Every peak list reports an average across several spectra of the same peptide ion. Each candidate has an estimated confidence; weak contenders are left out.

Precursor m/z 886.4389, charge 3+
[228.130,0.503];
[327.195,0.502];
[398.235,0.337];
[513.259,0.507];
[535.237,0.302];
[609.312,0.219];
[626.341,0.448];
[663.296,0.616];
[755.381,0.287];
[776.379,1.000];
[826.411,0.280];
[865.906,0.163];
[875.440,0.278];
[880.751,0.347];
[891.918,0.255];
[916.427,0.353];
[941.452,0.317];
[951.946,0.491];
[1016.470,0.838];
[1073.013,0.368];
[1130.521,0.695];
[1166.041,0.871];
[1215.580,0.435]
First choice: LNVADIEATLSHVC[+57.0215]QMVLQDSSAR, 99%
Molecular formula: C110H185N33O39S2; Monoisotopic mass: 2656.2949 Da; Matched intensity: 100%; Order not fixed by the main ion series: L1-N2, L10-M16, D20-R24
Identified fragments:
m/z 535.24: y5
m/z 663.30: y6
m/z 776.38: y7
m/z 875.44: y8
m/z 865.91: y15++
m/z 916.43: y16++
m/z 951.95: y17++
m/z 1016.47: y18++
m/z 1073.01: y19++
m/z 1130.52: y20++
m/z 1166.04: y21++
m/z 1215.58: y22++
m/z 228.13: b2
m/z 327.20: b3
m/z 398.24: b4
m/z 513.26: b5
m/z 626.34: b6
m/z 755.38: b7
m/z 826.41: b8
m/z 891.92: b16++
m/z 941.45: b17++
m/z 609.31: b6-NH3
m/z 880.75: precursor-NH3+++

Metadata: Organism: Zea mays. These are CID spectra.